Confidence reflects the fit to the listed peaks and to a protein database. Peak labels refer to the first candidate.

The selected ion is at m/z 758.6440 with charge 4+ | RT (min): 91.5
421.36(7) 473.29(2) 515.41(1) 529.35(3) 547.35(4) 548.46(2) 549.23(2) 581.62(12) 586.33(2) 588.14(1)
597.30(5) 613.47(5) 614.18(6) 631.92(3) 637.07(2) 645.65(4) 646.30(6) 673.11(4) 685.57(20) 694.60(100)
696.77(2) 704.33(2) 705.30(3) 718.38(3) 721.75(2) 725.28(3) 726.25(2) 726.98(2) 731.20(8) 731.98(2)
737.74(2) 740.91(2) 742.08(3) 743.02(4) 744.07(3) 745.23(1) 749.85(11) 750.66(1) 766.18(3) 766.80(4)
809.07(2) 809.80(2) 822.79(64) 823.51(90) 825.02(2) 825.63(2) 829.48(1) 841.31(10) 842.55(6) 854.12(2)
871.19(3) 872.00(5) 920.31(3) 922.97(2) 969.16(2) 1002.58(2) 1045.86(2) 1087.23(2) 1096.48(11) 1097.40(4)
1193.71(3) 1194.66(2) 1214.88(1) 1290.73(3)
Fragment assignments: 529.35 y4; 597.30 y12++; 631.92 b10++; 685.57 y14-H2O++; 694.60 y14++; 822.79 b14++; 841.31 y8; 1096.48 y11; 1097.40 y11 isotope; 1193.71 y12; 1194.66 y12 isotope; 1290.73 y13
Candidates, best first: {"[+229.1629]-ATTLEGPPHEPTALPPPPGTPASGC[+57.0215]PPR": "confident, 99%"}
Molecular formula: C131[13C]4H212N35[15N]O41S | Theoretical neutral mass: 3030.5436 Da | Precursor error: +1.1 ppm | Explained intensity: 47% | Cleavages seen: 7 of 27 | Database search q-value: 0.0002 | Source protein: Root hair defective 3 gtp-binding protein (PAPYR_8142, A0ABQ8UDQ5) | Protein positions: 111-138 | Species: Paratrimastix pyriformis | Order not fixed by the main ion series: A1-E10, P11-L14, P18-T20, P21-G24, C25-R28

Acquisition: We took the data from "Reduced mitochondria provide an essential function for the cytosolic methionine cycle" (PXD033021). The origin of the sample is Paratrimastix pyriformis. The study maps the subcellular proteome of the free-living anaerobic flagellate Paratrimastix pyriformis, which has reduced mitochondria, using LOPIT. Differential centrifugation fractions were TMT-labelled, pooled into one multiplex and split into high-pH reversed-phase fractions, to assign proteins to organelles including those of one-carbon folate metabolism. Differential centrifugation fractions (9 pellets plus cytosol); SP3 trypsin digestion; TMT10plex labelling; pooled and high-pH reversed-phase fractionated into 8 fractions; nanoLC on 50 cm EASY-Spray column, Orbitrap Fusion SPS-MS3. Experimental condition: material: cells; tmt channels: differential centrifugation subcellular fractions (LOPIT). Digestion was done with trypsin. MS/MS on Orbitrap Fusion, fragmentation by CID. Fragments were measured at unit resolution, so match them within 0.5 m/z.